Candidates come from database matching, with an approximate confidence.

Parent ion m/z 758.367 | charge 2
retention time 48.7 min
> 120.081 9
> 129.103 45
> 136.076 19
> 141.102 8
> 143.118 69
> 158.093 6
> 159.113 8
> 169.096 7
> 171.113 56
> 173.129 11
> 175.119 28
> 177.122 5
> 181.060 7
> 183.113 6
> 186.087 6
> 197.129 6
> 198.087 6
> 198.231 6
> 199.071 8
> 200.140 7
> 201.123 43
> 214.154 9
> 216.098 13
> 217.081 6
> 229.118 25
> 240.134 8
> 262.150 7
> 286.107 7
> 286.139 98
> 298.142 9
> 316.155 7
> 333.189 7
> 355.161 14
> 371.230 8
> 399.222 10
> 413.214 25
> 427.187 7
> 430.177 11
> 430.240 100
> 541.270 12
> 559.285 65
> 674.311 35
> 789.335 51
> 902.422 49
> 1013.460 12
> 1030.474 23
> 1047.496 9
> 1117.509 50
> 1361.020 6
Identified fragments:
y1 +R 175.119
y2 +S 262.150
y3 +A 333.189
y4 +P 430.240
y5 +E 559.285
y6 +D 674.311
y7 +D 789.335
y8 +L 902.422
y9 +Q 1030.474
y10 +S 1117.509
b2 +GL 171.113
b3 +D 286.139
b4 +L 399.222
y1-NH3 158.093
y4-NH3 413.214
y5-H2O 541.270
y9-NH3 1013.460
a2 143.118
a4 371.230
internal PA-CO 141.102
internal PA 169.096
internal LS-CO 173.129
internal LS-H2O 183.113
internal SQ-H2O 198.087
internal LS 201.123
internal SQ 216.098
internal LD 229.118
internal EPA 298.142
Candidate sequences: {"GLDLSQLDDEPASR": 0.99}
Theoretical neutral mass: 1514.7213 Da | Intensity explained: 80% | Cleavages seen: 12 of 13 | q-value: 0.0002 | Observed mass: 1514.719 Da | Order not shown by the fragments: G1-L2

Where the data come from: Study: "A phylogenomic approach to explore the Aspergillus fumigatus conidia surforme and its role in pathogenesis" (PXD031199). The proteins were cleaved with trypsin. Acquired on Q Exactive HF.